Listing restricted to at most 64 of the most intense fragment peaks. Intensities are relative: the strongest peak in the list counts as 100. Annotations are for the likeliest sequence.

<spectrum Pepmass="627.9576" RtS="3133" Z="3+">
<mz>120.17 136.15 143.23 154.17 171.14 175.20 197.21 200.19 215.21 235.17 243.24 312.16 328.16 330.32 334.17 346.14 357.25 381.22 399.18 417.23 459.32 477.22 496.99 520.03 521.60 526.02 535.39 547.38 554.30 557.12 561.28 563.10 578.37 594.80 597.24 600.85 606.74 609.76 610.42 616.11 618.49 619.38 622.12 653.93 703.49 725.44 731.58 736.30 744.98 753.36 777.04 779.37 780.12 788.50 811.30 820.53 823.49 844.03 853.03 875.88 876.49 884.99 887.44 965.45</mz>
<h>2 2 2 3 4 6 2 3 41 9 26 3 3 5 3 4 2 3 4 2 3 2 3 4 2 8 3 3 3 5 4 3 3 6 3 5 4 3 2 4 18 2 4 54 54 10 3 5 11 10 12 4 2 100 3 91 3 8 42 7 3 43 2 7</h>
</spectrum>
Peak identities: 175.20 is y(1) | 535.39 is y(4) | 753.36 is y(5) | 965.45 is y(7) | 561.28 is y(8)++ | 618.49 is y(9)++ | 653.93 is y(10)++ | 703.49 is y(11)++ | 777.04 is y(12)++ | 820.53 is y(13)++ | 884.99 is y(14)++ | 243.24 is b(2) | 330.32 is b(3) | 477.22 is b(4) | 381.22 is b(7)++ | 357.25 is y(3)-H2O | 215.21 is a(2)
Match: IESM(+15.99)VANRPDW(+31.99)C(+57.02)ISR (probable, 90%)
Mods: oxidation on M4, dioxidation on W11 and carbamidomethylation on C12; Error: +0.0 ppm; Share of listed intensity explained: 54%; Cleavages seen: 11 of 14; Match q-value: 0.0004; Order not shown by the fragments: P9-D10, C12-S14

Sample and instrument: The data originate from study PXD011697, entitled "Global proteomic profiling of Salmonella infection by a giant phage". Organism: Salmonella phage SPN3US. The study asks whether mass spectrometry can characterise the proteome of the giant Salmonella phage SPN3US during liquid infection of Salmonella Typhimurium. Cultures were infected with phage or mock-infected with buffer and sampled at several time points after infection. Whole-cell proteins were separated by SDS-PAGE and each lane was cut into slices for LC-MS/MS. Sample conditions: material: cells; medium: M9CA medium with glucose. For digestion, trypsin was used. Analysis was carried out on Orbitrap Fusion Lumos. Fragment masses are of low resolution, good to about 0.5 m/z.